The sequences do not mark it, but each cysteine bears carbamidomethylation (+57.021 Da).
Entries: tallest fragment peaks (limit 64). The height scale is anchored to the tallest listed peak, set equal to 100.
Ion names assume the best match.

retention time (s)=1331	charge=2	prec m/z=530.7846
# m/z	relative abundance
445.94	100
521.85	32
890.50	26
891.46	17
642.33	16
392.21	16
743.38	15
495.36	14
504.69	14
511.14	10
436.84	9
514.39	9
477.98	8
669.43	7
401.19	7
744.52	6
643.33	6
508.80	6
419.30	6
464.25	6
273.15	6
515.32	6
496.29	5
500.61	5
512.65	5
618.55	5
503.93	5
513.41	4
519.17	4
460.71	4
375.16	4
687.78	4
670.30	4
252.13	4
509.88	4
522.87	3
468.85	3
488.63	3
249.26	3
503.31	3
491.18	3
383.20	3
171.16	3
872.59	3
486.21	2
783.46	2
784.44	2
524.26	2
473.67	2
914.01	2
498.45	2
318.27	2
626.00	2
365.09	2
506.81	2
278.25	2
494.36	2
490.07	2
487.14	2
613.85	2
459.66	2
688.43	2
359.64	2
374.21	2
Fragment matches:
ion	m/z
b2	171.16
y2	278.25
b3	318.27
y3-H2O	374.21
y3-NH3	375.16
y3	392.21
b4-H2O	401.19
b4	419.30
y7-H2O++	436.84
y7++	445.94
y8++	495.36
b5-H2O	514.39
p-H2O++	521.85
y5	642.33
y5 isotope	643.33
b6	669.43
b6 isotope	670.30
y6	743.38
y6 isotope	744.52
b7	783.46
y7	890.50
y7 isotope	891.46
Sequence: AVFTIHNMK
ID confidence: near certain
Modified residues: none | Elemental formula: C48H77N13O12S | Monoisotopic mass: 1059.5535 Da | Precursor error: +1.0 ppm | Bonds covered: 6 of 8 | Precursor neutral mass: 1059.555 Da | Stretches of unproven order: I5-H6, M8-K9

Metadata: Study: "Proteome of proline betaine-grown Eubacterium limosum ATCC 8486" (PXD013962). Sample origin: Eubacterium limosum. The sample: strain: ATCC 8486; material: cells; medium: defined medium with 50 mM proline betaine; treatment: growth substrate proline betaine. Cleavage enzyme: trypsin. The instrument was Orbitrap Fusion. Fragment tolerance: 0.5 m/z.